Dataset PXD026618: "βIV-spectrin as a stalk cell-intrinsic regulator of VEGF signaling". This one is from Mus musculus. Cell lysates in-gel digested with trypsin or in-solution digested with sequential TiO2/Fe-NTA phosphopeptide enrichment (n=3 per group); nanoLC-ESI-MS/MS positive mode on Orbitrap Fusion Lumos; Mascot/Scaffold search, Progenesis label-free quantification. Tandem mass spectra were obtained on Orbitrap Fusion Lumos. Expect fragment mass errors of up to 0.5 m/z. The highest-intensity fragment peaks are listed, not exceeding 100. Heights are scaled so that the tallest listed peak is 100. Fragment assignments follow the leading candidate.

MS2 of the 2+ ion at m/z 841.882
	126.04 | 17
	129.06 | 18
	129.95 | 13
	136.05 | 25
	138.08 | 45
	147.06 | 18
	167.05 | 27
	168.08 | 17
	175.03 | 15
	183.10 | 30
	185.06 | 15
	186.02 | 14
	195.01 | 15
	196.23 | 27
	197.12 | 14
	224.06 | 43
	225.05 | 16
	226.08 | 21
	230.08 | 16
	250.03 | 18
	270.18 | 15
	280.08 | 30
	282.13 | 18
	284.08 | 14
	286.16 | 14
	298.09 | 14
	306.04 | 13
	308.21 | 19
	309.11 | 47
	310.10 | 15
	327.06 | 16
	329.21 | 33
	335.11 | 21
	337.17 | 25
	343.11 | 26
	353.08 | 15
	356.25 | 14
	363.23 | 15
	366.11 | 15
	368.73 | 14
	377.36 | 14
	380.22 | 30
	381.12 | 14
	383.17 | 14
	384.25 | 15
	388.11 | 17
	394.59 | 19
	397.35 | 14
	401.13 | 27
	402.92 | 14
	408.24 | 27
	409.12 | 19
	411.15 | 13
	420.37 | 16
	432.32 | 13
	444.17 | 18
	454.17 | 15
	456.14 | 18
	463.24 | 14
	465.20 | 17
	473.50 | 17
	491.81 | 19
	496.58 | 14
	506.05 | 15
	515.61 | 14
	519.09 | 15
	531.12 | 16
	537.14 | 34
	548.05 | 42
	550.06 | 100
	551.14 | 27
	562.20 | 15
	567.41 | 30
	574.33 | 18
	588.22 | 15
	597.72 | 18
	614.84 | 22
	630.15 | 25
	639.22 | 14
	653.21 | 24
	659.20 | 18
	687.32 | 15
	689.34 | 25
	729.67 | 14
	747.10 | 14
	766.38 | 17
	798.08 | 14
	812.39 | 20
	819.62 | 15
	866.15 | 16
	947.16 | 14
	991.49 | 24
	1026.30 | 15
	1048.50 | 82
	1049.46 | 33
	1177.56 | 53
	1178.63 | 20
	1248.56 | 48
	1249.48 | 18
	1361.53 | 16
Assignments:
- 175.03: y1
- 401.13: y3
- 766.38: y6
- 991.49: y8
- 1048.50: y9
- 1177.56: y10
- 1248.56: y11
- 506.05: b5
- 286.16: y2-H2O
- 383.17: y3-H2O
- 224.06: b3-H3PO4
- 337.17: b4-H3PO4
- 408.24: b5-H3PO4
- 537.14: b6-H3PO4
- 1361.53: b13-H2O or y12
- 1049.46: y9 M+1
- 1178.63: y10 M+1
- 1249.48: y11 M+1
Top candidate: GS(+79.97)PLAEGPQAFFPER [very high, 99%]
PTMs: phosphorylation on S2
Calculated monoisotopic mass: 1681.7501 Da
Share of listed intensity explained: 24%
Protein: RelA-associated inhibitor (Ppp1r13l, Q5I1X5)
Measured neutral mass: 1681.749 Da
Residues the ladder does not order: G1-L4, P8-Q9, A10-F12, P13-E14